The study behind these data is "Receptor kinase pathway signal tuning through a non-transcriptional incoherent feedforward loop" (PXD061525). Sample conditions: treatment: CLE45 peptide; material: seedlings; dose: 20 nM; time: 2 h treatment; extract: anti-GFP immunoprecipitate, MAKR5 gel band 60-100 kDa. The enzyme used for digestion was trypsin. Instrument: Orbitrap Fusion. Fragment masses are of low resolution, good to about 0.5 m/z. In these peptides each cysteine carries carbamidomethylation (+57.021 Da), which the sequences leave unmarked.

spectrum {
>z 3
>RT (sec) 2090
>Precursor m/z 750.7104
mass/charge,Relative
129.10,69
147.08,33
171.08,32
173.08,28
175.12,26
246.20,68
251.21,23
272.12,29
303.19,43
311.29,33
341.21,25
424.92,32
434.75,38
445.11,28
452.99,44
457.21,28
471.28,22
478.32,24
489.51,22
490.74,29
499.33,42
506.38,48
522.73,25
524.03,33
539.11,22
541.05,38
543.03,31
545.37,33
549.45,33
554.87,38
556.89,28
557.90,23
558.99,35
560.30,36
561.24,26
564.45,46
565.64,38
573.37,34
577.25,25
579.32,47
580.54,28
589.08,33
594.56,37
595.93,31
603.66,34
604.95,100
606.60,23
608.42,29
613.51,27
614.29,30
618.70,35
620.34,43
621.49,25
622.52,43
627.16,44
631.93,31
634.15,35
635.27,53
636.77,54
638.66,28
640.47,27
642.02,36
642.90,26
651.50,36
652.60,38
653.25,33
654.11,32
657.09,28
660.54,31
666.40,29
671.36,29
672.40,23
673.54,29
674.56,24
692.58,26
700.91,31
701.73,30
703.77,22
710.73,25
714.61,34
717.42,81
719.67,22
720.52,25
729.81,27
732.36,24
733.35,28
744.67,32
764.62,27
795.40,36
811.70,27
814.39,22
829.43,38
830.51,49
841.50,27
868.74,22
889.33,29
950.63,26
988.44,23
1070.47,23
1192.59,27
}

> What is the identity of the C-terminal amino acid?
Lysine, K.

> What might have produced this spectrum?
ASKPSNMLQTSDCLGADTLIK (99%)

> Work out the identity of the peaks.
y1-H2O: 129.10
y1: 147.08
y4-NH3: 457.21
b5: 471.28
b11++: 573.37
y6: 660.54
b13++: 710.73
y7: 717.42
precursor-H2O+++: 744.67
b8: 829.43
y8: 830.51
b17++: 889.33
y11: 1192.59

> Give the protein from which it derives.
Guanine nucleotide-binding protein-like NSN1 (NSN1, Q9M8Z5), residues 219 to 239 (other genes whose proteins hold it: 3).

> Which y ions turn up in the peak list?
y1, y6, y7, y8 and y11.